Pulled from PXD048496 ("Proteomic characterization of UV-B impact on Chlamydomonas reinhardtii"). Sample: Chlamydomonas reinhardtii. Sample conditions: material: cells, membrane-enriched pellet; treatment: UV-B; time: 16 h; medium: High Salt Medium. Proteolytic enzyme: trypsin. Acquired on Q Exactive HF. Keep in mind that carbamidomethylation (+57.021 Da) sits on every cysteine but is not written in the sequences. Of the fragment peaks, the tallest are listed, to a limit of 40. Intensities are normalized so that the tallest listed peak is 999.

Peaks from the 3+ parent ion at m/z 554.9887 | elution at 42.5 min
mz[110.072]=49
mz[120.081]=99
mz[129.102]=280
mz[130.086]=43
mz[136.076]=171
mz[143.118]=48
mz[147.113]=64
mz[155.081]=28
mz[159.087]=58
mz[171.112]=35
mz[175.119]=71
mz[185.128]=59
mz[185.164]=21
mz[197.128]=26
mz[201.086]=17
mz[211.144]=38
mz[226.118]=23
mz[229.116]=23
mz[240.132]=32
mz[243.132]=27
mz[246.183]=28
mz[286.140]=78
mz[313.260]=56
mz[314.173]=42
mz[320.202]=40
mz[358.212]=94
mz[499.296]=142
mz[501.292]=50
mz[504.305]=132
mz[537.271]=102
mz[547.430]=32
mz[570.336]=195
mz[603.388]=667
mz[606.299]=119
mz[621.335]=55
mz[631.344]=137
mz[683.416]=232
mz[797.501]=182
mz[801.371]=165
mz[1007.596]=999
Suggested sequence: LKGLDEPGLHPLFVK
Match confidence: probable
Close rivals: none
Modified residues: none
Calculated monoisotopic mass: 1661.9505 Da
Explained intensity: 57%
Bond coverage: 5 of 14
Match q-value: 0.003
Precursor neutral mass: 1661.944 Da
Ions assigned:
mz[110.072]=49 immonium H
mz[120.081]=99 immonium F
mz[129.102]=280 y1-H2O
mz[130.086]=43 y1-NH3
mz[136.076]=171 none
mz[143.118]=48 internal GL-CO
mz[147.113]=64 y1
mz[155.081]=28 internal PG
mz[159.087]=58 none
mz[171.112]=35 internal GL
mz[175.119]=71 none
mz[185.128]=59 none
mz[185.164]=21 none
mz[197.128]=26 y3 2+
mz[201.086]=17 none
mz[211.144]=38 internal PL
mz[226.118]=23 none
mz[229.116]=23 internal LD
mz[240.132]=32 none
mz[243.132]=27 none
mz[246.183]=28 y2
mz[286.140]=78 internal GLD
mz[313.260]=56 none
mz[314.173]=42 none
mz[320.202]=40 none
mz[358.212]=94 internal PLF
mz[499.296]=142 none
mz[501.292]=50 none
mz[504.305]=132 y9 2+
mz[537.271]=102 none
mz[547.430]=32 none
mz[570.336]=195 none
mz[603.388]=667 y5
mz[606.299]=119 none
mz[621.335]=55 none
mz[631.344]=137 none
mz[683.416]=232 none
mz[797.501]=182 none
mz[801.371]=165 none
mz[1007.596]=999 y9
Further peaks fit a co-eluting peptide: ALELLAPQVR, charge 2, m/z 555.34; its peaks: y1 175.119, b2 185.128, b3 314.173, y4 499.296, y5 570.336, y6 683.416